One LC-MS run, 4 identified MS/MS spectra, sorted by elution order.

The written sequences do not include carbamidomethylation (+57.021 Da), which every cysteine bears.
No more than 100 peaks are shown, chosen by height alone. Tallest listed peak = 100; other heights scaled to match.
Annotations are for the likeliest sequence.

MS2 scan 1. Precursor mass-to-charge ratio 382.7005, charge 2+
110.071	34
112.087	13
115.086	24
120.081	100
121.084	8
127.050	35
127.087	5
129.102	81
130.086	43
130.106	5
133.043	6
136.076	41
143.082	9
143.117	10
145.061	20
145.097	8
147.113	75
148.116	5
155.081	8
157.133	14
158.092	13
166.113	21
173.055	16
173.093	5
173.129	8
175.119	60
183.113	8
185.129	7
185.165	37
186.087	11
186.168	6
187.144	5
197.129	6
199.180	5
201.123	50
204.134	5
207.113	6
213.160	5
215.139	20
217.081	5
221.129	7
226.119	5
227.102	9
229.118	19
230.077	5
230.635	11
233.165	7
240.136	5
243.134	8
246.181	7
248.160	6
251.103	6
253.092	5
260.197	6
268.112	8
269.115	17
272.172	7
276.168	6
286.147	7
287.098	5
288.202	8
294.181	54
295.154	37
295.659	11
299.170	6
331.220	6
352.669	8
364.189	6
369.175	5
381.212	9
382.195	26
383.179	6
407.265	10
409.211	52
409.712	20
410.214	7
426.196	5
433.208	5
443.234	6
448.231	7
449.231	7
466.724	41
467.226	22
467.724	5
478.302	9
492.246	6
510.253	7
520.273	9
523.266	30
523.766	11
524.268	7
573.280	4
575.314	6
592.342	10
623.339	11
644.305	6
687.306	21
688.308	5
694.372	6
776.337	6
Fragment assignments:
120.08,Imm-F
129.10,y_1-H2O
147.11,y_1
294.18,y_2
130.09,y_1-NH3
145.06,a_2
173.06,b_2
592.34,y_5
407.27,y_3
478.30,y_4
121.08,Imm-F iso1
575.31,y_5-NH3
299.17,internal NAI
276.17,y_2-H2O
148.12,y_1 iso1
287.10,b_3
130.11,y_1-H2O iso1
First choice: GDNAIFK (confidence 0.98)
Chemical formula: C34H53N9O11; Cleavages seen: 5 of 6

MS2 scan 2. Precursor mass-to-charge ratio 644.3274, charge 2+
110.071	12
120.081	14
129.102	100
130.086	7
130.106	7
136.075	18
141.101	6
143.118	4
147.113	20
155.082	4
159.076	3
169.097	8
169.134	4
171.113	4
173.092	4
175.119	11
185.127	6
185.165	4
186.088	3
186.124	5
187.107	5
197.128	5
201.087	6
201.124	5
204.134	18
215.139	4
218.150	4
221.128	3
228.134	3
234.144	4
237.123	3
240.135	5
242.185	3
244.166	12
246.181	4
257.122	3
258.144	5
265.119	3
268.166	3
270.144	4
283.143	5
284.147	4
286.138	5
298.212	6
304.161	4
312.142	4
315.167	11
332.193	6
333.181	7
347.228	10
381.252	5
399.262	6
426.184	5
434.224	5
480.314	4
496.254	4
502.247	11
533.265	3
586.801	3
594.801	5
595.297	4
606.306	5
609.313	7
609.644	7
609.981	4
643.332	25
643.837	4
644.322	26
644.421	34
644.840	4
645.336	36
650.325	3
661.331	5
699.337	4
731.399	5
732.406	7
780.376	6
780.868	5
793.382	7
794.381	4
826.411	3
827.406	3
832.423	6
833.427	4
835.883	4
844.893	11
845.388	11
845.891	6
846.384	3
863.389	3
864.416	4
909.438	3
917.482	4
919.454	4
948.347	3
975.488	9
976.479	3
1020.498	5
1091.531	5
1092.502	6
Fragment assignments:
129.10,y_1-H2O
147.11,y_1
130.09,y_1-NH3
130.11,y_1-H2O iso1
832.42,y_7
594.80,y_11^2+
197.13,b_2
1020.50,y_9
1091.53,y_10
169.13,a_2
919.45,y_8
595.30,y_11^2+ iso1
833.43,y_7 iso1
234.14,y_2
826.41,b_8
268.17,b_3
First choice: VPATSPCIVESK (confidence 0.90)
Chemical formula: C55H94N14O19S; Cleavages seen: 8 of 11

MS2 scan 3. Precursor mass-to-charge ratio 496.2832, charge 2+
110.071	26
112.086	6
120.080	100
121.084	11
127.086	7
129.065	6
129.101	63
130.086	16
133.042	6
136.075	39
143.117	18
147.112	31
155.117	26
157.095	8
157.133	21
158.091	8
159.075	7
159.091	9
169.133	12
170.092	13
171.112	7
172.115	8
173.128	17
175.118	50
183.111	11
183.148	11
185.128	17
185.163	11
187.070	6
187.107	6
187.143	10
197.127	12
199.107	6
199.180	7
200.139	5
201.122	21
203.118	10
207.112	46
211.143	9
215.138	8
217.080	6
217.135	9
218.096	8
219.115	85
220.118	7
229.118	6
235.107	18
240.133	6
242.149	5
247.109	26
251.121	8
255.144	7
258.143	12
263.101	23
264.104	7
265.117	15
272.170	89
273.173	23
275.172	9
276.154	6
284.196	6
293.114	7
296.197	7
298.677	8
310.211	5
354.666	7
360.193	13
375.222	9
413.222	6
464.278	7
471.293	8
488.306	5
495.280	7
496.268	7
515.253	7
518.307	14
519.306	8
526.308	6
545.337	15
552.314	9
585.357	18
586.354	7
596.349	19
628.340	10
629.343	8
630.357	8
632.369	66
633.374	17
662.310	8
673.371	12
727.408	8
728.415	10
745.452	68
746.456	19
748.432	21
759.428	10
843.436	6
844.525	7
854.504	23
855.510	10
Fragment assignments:
219.12,a_2
745.45,y_7
632.37,y_6
175.12,y_1
247.11,b_2
746.46,y_7 iso1
633.37,y_6 iso1
545.34,y_5
360.19,b_3
258.14,internal ISG
183.11,b_2-CH4SO
158.09,y_1-NH3
471.29,y_4-NH3
220.12,a_2 iso1
844.53,y_8
296.20,b_3-CH4SO
112.09,Imm-R-NH3
240.13,internal ISG-H2O
First choice: M[Oxidation]VISGSLLR (confidence 0.99)
Chemical formula: C42H78N12O13S; Cleavages seen: 5 of 8

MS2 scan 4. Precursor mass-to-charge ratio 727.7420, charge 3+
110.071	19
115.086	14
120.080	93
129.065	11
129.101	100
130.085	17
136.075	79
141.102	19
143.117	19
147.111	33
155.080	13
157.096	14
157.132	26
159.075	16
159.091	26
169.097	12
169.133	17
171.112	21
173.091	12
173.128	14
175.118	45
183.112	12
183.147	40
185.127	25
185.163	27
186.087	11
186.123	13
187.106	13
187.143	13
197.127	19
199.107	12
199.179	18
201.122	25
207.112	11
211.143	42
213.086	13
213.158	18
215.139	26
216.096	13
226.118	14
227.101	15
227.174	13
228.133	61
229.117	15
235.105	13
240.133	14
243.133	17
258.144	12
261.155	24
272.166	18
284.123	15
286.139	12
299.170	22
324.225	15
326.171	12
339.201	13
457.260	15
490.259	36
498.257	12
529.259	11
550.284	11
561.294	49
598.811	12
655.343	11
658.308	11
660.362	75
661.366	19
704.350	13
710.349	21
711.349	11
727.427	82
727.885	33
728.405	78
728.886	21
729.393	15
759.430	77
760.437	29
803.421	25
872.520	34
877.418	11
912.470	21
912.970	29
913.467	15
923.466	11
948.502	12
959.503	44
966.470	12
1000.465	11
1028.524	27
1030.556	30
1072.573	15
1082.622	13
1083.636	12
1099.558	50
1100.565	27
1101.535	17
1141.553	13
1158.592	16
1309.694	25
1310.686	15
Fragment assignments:
129.10,y_1-H2O
759.43,y_8
660.36,y_7
228.13,b_3
1099.56,b_11
561.29,y_6
490.26,y_5
872.52,y_9
147.11,y_1
760.44,y_8 iso1
1100.57,b_11 iso1
1028.52,b_10
1309.69,b_13
261.16,y_3
661.37,y_7 iso1
130.09,y_1-NH3
1310.69,b_13 iso1
324.23,internal PLI
186.12,y_2-H2O
187.11,y_2-NH3
598.81,b_12^2+
129.07,b_2
658.31,b_7
529.26,b_6
655.34,b_13^2+
550.28,b_11^2+
First choice: GAVETAEKLEAPLIVVATQGGK (confidence 0.99)
Chemical formula: C96H165N25O32; Cleavages seen: 14 of 21

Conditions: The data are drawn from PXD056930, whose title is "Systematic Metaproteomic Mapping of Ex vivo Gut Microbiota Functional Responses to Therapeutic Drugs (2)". Ex vivo fecal microbiota cultured with drugs; proteins trypsin-digested; label-free nanoLC-MS/MS on C18 tip column, 1 h gradient, Orbitrap Exploris 480, DDA top-15 HCD. Recorded for this sample: organism: human gut metagenome; material: feces (ex vivo cultured gut microbiota). The digest was prepared with trypsin. MS instrument: Orbitrap Exploris 480 | fragmentation: HCD.